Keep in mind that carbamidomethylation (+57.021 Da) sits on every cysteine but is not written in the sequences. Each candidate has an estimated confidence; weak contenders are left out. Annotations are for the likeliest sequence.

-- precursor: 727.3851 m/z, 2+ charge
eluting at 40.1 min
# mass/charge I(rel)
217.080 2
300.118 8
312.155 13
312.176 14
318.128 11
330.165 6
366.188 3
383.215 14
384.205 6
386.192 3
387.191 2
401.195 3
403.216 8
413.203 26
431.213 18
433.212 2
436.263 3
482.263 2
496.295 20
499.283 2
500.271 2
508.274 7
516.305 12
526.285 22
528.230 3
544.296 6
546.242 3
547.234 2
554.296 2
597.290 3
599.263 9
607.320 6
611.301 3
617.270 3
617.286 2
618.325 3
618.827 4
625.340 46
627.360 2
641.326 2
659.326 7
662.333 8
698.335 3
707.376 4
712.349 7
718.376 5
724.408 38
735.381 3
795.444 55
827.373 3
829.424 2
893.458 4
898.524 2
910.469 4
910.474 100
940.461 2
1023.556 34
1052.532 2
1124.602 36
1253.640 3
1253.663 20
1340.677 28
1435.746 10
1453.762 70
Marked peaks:
217.08 → int. SE
300.12 → int. SET-18
312.16 → b3-18
312.18 → y2
318.13 → int. SET
330.17 → b3
366.19 → y3-17
383.22 → y3
403.22 → a4
413.20 → b4-18
431.21 → b4
496.30 → y4
516.31 → a5
526.29 → b5-18
544.30 → b5
554.30 → y10-17^2+
618.33 → y11-18^2+
618.83 → y11-18^2+ iso1
625.34 → y5
659.33 → b6
662.33 → y12-17^2+
707.38 → y6-17
712.35 → b7-18
718.38 → p-18^2+
724.41 → y6
795.44 → y7
829.42 → b8
910.47 → y8
940.46 → b9-18
1023.56 → y9
1124.60 → y10
1253.64 → y11
1340.68 → y12
1453.76 → p
First choice: LSETIDAVELAHR
Reliability: very high
Modified residues: none
Molecular formula: C62H104N18O22
Precursor mass error: -1.1 ppm
Intensity explained: 84%
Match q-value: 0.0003
Protein: Enolase (eno, B8GW68)
Organism: Caulobacter vibrioides
Precursor neutral mass: 1452.756 Da

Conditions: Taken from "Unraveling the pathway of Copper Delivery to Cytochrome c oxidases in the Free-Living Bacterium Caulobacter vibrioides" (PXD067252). Sampled organism(s): Caulobacter vibrioides NA1000. Experimental condition: strain: NA1000; material: whole cells. The protein sample was treated with trypsin for digestion. Instrument for these spectra: timsTOF Pro.